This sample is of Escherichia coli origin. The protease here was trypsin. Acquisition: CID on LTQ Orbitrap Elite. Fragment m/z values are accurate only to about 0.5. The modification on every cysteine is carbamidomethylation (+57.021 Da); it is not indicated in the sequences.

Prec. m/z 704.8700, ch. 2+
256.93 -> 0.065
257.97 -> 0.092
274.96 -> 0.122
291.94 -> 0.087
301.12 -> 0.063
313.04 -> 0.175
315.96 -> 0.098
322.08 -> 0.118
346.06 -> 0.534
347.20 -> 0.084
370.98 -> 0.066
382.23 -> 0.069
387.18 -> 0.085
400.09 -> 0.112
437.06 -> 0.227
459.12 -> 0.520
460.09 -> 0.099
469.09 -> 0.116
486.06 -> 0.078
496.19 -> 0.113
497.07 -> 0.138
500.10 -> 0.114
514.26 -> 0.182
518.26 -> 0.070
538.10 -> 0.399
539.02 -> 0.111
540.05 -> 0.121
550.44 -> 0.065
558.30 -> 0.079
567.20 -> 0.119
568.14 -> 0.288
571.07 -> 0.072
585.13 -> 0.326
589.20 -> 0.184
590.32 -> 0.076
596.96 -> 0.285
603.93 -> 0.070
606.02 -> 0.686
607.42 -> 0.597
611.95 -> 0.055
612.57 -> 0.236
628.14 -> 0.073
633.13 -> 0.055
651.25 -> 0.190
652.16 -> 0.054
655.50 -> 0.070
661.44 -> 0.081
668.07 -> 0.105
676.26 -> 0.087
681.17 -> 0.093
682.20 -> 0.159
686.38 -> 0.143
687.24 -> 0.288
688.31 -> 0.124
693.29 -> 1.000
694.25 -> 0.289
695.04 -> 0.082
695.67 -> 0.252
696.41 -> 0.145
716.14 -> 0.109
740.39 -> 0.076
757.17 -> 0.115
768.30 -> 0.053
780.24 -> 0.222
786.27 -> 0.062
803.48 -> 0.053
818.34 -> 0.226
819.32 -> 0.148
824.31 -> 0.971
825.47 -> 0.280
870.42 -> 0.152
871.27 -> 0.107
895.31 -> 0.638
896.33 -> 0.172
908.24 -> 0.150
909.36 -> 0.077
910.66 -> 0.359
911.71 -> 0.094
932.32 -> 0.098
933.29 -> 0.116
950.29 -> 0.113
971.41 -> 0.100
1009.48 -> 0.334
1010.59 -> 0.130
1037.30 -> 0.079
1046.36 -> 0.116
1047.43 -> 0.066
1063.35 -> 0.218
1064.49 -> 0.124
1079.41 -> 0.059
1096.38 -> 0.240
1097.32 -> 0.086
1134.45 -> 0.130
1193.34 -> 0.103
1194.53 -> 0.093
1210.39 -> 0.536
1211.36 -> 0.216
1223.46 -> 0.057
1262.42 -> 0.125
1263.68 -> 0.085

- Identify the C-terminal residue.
  The residue is lysine (K).

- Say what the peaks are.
  274.96 y2 +QK; 346.06 y3 +A; 459.12 y4 +L; 693.29 y6 +SF; 824.31 y7 +M; 895.31 y8 +A; 1009.48 y9 +N; 1096.38 y10 +S; 1210.39 y11 +N; 313.04 b3 +VVN; 400.09 b4 +S; 585.13 b6 +NA; 716.14 b7 +M; 950.29 b9 +SF; 1063.35 b10 +L; 1134.45 b11 +A; 1262.42 b12 +Q; 256.93 y2-H2O; 257.97 y2-NH3; 589.20 y5-NH3; 1079.41 y10-NH3; 497.07 b5-NH3; 567.20 b6-H2O; 568.14 b6-NH3; 786.27 b8-NH3; 932.32 b9-H2O; 933.29 b9-NH3; 1046.36 b10-NH3; 486.06 a5; 496.19 b5-H2O or y9-H2O++; 606.02 y5 or y11++; 695.67 precursor-H2O++; 460.09 y4 M+1; 590.32 y5-NH3 M+1; 694.25 y6 M+1; 825.47 y7 M+1; 896.33 y8 M+1; 1010.59 y9 M+1; 1047.43 b10-NH3 M+1; 1064.49 b10 M+1; 1097.32 y10 M+1; 1211.36 y11 M+1

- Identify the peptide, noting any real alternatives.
  1. VVNSNAMSFLAQK 0.99

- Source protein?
  Ribosomal RNA small subunit methyltransferase D (rsmD, P0ADX9), residues 105 to 117.

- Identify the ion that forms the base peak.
  m/z 693.29 corresponds to y6, i.e. the last 6 residues (SFLAQK), charge 1+.

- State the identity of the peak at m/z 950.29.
  mz=950.29; ion=b9; description=the first 9 residues (VVNSNAMSF), charge 1+